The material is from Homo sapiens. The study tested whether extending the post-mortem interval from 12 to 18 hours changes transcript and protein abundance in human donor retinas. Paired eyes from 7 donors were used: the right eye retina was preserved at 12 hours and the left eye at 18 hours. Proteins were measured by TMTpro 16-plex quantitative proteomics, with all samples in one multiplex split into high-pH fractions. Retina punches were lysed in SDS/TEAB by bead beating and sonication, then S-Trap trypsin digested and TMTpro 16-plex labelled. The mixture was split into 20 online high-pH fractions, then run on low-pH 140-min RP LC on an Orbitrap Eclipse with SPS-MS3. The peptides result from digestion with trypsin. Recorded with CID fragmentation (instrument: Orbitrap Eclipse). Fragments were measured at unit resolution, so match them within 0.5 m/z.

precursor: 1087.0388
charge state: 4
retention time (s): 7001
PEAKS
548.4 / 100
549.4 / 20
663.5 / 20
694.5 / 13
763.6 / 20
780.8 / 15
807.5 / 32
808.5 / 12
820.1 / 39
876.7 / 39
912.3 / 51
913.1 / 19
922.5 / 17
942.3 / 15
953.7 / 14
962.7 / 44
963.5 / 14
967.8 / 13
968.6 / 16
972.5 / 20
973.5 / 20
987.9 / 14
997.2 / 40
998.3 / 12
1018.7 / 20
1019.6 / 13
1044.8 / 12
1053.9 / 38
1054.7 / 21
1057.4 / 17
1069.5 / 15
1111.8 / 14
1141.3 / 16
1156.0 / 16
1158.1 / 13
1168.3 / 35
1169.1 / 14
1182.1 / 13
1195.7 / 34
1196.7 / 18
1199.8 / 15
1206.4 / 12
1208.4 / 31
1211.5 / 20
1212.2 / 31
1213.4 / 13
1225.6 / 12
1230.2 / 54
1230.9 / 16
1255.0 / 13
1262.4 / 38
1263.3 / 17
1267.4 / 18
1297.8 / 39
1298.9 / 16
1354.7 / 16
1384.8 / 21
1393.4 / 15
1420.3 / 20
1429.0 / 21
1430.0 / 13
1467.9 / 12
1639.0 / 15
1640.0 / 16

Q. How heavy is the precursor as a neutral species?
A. 4344.126 Da = 4 × (m/z − 1.00728).

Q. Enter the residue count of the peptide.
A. It has 34 residues.

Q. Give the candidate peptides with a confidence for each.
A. [TMTpro]-YLILC[Carbamidomethyl]EVGTDGLLATSLDATC[Carbamidomethyl]DVAC[Carbamidomethyl]LM[Oxidation]FDGSDPK[TMTpro] (prob. 0.99)

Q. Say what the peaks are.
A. y2+ (548.4); y3+ (663.5); y5+ (807.5); y6+ (922.5); y7+ (1069.5); y15++ (1018.7); y17++ (1111.8); y18++ (1168.3); y19++ (1211.5); y20++ (1262.4); y21++ (1297.8); b3+ (694.5); b7+ (1195.7); b12++ (820.1); b13++ (876.7); b15++ (962.7); b20++ (1206.4); b23++ (1393.4); b24++ (1429.0); y16++ or b17-H2O++ (1053.9); b12+ or b27++ (1639.0); y2+ iso1 (549.4); y5+ iso1 (808.5); b7+ iso1 (1196.7)

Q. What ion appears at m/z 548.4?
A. Peak at m/z 548.4, assigned y2+: the last 2 residues (PK), charge 1+.